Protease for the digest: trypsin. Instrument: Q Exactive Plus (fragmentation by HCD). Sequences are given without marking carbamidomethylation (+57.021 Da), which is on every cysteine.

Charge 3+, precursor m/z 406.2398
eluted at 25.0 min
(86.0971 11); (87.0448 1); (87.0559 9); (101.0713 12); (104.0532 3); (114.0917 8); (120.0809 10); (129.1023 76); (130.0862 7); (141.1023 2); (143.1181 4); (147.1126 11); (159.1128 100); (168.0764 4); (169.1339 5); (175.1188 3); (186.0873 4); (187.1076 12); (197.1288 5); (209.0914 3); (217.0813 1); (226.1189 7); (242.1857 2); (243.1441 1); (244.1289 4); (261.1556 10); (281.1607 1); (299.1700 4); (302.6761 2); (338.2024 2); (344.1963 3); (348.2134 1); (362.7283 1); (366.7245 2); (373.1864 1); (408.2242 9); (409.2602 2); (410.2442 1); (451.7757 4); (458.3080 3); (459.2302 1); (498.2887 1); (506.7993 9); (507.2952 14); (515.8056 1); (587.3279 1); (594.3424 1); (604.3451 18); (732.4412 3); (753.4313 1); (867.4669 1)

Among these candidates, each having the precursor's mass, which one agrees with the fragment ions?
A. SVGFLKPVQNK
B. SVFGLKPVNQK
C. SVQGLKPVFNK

Answer C: SVQGLKPVFNK. Matched b and y ions per candidate: 5 for A, 3 for B and 11 for C.

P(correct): 99%
Annotation: 86.0971: imm(L/I), 87.0559: imm(N), 101.0713: imm(Q), 120.0809: imm(F), 129.1023: y1-H2O, 130.0862: y1-NH3, 147.1126: y1, 159.1128: a2, 169.1339: int. PV-CO, 186.0873: int. QG, 187.1076: b2, 197.1288: int. PV, 242.1857: int. LK, 243.1441: y2-H2O, 244.1289: y2-NH3, 261.1556: y2, 299.1700: int. QGL, 302.6761: y5++, 344.1963: int. PVF, 366.7245: y6++, 408.2242: y3, 451.7757: y8++, 507.2952: y4, 515.8056: y9++, 604.3451: y5, 732.4412: y6